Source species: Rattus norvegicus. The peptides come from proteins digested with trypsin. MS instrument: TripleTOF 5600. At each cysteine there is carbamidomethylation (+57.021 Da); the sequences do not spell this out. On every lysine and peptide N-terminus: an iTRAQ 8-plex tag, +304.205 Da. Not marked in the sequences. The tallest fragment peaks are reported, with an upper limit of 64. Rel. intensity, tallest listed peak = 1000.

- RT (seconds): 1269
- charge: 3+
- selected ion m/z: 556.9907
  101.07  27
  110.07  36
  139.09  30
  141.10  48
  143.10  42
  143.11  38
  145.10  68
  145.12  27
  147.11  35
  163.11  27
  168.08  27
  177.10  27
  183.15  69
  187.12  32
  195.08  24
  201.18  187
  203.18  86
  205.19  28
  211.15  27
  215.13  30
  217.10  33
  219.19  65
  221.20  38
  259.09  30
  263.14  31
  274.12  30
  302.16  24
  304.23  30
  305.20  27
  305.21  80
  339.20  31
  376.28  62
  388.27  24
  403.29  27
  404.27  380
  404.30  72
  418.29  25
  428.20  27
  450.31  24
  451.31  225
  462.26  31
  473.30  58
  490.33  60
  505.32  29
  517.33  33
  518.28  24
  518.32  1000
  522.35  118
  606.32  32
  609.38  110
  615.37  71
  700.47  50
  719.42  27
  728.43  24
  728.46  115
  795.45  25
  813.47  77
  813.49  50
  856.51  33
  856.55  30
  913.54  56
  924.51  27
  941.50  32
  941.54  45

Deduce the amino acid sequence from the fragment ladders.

Converting the precursor at m/z 556.9907 (3+) to neutral mass gives 1667.950 Da.

y series from the C-terminal end, starting value H2O + H+ (19.018):
y1 451.31: +432.29 = K(+304.21)
y2 522.35: +71.04 = A
y3 609.38: +87.03 = S
y5 813.47: +204.09 = a gap, perhaps F + G
y6 941.54: +128.07 = Q
Step from the last y ion to MH+: 727.42 = a stretch that the mass alone does not identify

From the N-terminus, the b series, with one proton (1.007) as its origin:
b1 404.27: +403.26 = V with the terminal +304.21
b2 518.32: +114.05 = N
b3 615.37: +97.05 = P
b4 728.46: +113.09 = L/I
b5 856.51: +128.05 = Q
b6 913.54: +57.03 = G

b 913.54 plus y 609.38 differs from the neutral mass plus two protons by 147.04 = F

The match is VNPIQGFSAK (calculated mass 1667.982 Da). These steps cannot tell L from I.

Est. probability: 0.99
What each peak is: 305.20 -> y3++, 305.21 -> cleaved tag, 339.20 -> internal-PIQ, 376.28 -> a1, 404.27 -> b1, 451.31 -> y1, 462.26 -> y6-H2O++, 490.33 -> a2, 505.32 -> y2-NH3, 518.32 -> b2, 522.35 -> y2, 609.38 -> y3, 615.37 -> b3, 728.46 -> b4, 795.45 -> y5-H2O, 813.47 -> y5, 856.51 -> b5, 913.54 -> b6, 924.51 -> y6-NH3, 941.54 -> y6